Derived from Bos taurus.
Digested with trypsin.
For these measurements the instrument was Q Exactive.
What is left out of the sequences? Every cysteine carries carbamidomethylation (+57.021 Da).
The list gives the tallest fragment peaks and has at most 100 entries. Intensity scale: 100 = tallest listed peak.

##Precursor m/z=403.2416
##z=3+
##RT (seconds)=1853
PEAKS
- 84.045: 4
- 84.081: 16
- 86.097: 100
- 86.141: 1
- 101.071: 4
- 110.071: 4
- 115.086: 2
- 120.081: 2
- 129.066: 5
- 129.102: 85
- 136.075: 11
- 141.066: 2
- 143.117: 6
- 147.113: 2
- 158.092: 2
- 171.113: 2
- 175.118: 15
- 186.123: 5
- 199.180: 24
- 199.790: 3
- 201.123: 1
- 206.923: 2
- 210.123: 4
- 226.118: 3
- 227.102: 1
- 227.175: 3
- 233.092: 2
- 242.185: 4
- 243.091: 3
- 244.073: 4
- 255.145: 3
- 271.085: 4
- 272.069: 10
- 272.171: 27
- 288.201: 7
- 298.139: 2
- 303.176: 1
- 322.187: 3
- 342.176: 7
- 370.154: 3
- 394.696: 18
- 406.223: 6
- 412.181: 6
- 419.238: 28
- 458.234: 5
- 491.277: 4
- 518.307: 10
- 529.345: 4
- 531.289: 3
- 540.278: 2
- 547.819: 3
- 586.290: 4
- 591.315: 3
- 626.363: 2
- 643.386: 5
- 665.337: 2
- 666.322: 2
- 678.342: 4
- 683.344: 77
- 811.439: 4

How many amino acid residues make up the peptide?
Number of residues: 11.

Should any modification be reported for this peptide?
No.

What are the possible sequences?
IIGLKPQGEPR 99%

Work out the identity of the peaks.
{"Imm-E-18": 84.045, "Imm-K-17": 84.081, "Imm-L/I": 86.097, "Imm-Q": 101.071, "IG-28 internal": 143.117, "y1-17": 158.092, "IG internal": 171.113, "y1": 175.118, "a2": 199.180, "PQ internal": 226.118, "EP internal": 227.102, "b2": 227.175, "LK internal": 242.185, "y2-17": 255.145, "y2": 272.171, "y6^2": 342.176, "y7^2": 406.223, "PQGE internal": 412.181, "y4": 458.234, "y9^2": 491.277, "y10^2": 547.819, "y5": 586.290, "y6-18": 665.337, "y6-17": 666.322, "y6": 683.344, "y7": 811.439}

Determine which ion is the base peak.
The signal at m/z 86.097 is annotated Imm-L/I: the immonium ion of leucine or isoleucine.

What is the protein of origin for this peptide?
Sodium/potassium-transporting ATPase subunit beta-3 (ATP1B3, Q3T0C6), residues 178 to 188.

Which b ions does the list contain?
b2.